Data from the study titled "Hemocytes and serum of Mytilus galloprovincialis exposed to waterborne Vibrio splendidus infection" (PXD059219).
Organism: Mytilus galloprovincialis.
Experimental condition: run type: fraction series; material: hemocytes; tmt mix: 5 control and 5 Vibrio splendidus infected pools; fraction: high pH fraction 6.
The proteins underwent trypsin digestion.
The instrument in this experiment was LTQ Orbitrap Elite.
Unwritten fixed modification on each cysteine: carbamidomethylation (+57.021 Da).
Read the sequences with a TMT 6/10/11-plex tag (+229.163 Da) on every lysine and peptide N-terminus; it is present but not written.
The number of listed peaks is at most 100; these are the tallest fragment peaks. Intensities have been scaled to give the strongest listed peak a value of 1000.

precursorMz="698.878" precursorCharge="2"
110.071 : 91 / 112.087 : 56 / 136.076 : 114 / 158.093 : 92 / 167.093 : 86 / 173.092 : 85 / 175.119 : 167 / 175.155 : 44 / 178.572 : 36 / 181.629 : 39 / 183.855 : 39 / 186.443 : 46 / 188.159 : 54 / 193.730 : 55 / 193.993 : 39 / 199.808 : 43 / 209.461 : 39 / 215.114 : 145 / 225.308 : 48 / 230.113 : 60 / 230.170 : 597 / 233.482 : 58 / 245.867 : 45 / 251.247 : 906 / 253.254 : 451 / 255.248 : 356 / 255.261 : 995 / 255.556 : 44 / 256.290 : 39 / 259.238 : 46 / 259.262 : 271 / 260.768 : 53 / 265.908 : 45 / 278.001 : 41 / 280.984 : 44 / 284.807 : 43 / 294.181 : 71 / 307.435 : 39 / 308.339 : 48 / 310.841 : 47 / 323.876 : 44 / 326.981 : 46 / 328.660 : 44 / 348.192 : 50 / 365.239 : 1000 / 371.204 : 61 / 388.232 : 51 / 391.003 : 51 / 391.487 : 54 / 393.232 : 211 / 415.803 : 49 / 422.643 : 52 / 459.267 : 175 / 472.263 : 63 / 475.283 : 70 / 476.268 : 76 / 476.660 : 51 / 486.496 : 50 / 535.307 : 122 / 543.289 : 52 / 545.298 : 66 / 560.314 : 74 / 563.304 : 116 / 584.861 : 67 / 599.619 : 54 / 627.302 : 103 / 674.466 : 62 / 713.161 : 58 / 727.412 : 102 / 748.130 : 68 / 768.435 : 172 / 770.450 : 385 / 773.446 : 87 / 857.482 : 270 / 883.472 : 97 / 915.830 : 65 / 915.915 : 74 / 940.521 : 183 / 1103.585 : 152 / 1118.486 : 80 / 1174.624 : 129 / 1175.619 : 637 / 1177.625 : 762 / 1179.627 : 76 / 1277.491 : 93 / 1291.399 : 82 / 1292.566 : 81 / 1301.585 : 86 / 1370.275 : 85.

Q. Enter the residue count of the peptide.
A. It has 11 residues.

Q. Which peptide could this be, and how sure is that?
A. YM(+15.99)SPLTAGVGR
How sure: 0.99
Not ruled out: none

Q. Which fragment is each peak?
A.
112.087  imm R-NH3
136.076  imm Y
158.093  y1-NH3
175.119  y1
215.114  y2-NH3
230.113  int. TAG
230.170  tag ion
365.239  a1
371.204  y4-NH3
388.232  y4
393.232  b1
459.267  y5
476.268  b2-CH4SO
543.289  y6-NH3
560.314  y6
563.304  b3-CH4SO
627.302  b3
770.450  y8
857.482  y9
940.521  y10-CH4SO